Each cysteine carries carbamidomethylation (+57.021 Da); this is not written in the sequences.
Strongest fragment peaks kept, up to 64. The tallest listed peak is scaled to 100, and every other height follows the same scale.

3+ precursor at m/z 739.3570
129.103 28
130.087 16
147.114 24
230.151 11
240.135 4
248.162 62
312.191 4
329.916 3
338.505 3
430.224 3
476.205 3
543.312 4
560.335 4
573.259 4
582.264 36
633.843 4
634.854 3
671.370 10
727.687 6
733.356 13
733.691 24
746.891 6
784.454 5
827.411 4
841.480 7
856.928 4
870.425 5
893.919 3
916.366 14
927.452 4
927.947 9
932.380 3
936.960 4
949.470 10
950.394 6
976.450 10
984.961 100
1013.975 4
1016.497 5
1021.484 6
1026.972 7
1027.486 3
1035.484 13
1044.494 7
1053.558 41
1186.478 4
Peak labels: y1 (147.114) | y2 (248.162) | y9 (950.394) | y11^2 (582.264) | b3 (430.224) | b4 (543.312) | b5 (671.370) | b6 (784.454) | b7 (841.480) | b9 (1053.558) | b11^2 (633.843) | b13^2 (746.891) | b15^2 (870.425) | b17^2 (927.452) | b18^2 (984.961) | b19^2 (1035.484) | y1-H2O (129.103) | y1-NH3 (130.087) | y2-H2O (230.151) | y9-H2O (932.380) | y11-H2O^2 (573.259) | y19-H2O^2 (1021.484) | b18-NH3^2 (976.450) | b19-NH3^2 (1026.972) | prec-H2O^3 (733.356) | prec-NH3^3 (733.691) | b17^2 13C (927.947)
Likeliest peptide: RICLQIGPDGRPECSGGDTK, probability 0.99
Mods: only the fixed ones; Theoretical neutral mass: 2215.0474 Da; Error: +0.8 ppm; Explained intensity: 83%; Bond coverage: 12 of 19; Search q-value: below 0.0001; Organism: Trichoplusia ni

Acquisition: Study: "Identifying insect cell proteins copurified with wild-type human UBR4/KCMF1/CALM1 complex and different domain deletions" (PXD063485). Sampled organism(s): Trichoplusia ni. Conditions of this sample: strain: High Five cells; material: purified recombinant human UBR4/KCMF1/CALM1 complex with copurified insect proteins; extract: HisTrap affinity and size-exclusion purification. Digestion was done with trypsin. Mass spectrometer Orbitrap Exploris 480, fragmentation HCD.